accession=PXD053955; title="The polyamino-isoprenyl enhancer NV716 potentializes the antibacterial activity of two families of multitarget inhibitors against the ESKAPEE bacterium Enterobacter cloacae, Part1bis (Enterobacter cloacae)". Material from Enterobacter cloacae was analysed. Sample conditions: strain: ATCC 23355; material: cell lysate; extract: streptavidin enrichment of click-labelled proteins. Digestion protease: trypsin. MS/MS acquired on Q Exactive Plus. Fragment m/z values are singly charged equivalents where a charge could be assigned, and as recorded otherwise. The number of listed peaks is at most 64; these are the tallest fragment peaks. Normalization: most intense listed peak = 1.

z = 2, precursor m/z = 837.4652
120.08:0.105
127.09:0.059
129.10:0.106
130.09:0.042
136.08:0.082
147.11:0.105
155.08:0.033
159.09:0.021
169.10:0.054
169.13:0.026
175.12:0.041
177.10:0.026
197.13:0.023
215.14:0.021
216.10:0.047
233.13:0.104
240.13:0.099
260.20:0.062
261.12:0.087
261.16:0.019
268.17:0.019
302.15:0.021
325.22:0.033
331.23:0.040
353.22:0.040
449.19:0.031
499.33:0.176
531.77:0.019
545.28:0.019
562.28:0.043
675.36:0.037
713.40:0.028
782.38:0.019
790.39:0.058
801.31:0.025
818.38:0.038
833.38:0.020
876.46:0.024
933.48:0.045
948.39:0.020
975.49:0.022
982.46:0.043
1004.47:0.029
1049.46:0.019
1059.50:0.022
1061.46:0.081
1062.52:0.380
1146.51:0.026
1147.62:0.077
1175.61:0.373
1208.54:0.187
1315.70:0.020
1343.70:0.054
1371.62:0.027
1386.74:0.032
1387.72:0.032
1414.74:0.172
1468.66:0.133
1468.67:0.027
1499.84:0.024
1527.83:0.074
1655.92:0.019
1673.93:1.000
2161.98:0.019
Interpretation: RLS[Formyl]GGLTYGEIPAAIK (50%) or RLSGGLT[Formyl]YGEIPAAIK (25%) or [Formyl]-RLSGGLTYGEIPAAIK (5%) or something else (20%)
The site of the modification is ambiguous.
Matched peaks for the leading candidate: [(129.10, "y1-H2O"), (130.09, "y1-NH3"), (136.08, "imm Y"), (147.11, "y1"), (240.13, "int(PAA)"), (260.20, "y2"), (331.23, "y3"), (353.22, "int(IPAA)"), (499.33, "y5"), (531.77, "b10++"), (713.40, "b7"), (876.46, "b8"), (933.48, "b9"), (1062.52, "b10"), (1147.62, "a11"), (1175.61, "b11"), (1343.70, "b13"), (1386.74, "y14-H2O"), (1387.72, "y14-NH3"), (1414.74, "b14"), (1499.84, "a15"), (1527.83, "b15"), (1673.93, "p")]